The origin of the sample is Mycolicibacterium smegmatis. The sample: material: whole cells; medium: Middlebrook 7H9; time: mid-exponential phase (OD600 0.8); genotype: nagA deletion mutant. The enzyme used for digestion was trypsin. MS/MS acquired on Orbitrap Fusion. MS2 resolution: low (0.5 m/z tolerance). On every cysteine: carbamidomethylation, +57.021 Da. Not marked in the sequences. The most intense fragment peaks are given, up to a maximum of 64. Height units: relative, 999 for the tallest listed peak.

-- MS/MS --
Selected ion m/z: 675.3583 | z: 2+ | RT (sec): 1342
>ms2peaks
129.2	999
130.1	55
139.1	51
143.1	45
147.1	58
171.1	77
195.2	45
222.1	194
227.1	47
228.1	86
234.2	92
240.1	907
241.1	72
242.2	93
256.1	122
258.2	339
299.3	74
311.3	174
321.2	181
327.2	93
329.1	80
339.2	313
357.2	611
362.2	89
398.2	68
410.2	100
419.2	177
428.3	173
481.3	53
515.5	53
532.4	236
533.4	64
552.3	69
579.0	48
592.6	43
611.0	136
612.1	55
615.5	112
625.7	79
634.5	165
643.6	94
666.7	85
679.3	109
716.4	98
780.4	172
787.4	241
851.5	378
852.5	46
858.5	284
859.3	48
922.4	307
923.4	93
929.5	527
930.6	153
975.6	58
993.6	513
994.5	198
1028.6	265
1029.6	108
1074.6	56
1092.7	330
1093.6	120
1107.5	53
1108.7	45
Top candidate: EKVAAATM[Oxidation]LGQSK, probability 0.99
Molecular formula: C56H100N16O20S; Mass error: -0.0 ppm; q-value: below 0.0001; From protein: L-glutamate gamma-semialdehyde dehydrogenase (rocA, I7GET1); Protein's organism: Mycolicibacterium smegmatis; Order not shown by the fragments: none
Ions assigned:
- y1, 147.1
- y2, 234.2
- y3, 362.2
- y4, 419.2
- y5, 532.4
- y6, 679.3
- y7, 780.4
- y8, 851.5
- y9, 922.4
- y10, 993.6
- y11, 1092.7
- y12++, 611.0
- b2, 258.2
- b3, 357.2
- b4, 428.3
- y1-H2O, 129.2
- y5-NH3, 515.5
- y10-H2O, 975.6
- y11-H2O, 1074.6
- b2-H2O, 240.1
- b3-H2O, 339.2
- b4-H2O, 410.2
- b5-H2O, 481.3
- b6-H2O, 552.3
- a3, 329.1
- prec-H2O++, 666.7
- y5 isotope, 533.4
- y8 isotope, 852.5
- y9 isotope, 923.4
- y10 isotope, 994.5
- y11 isotope, 1093.6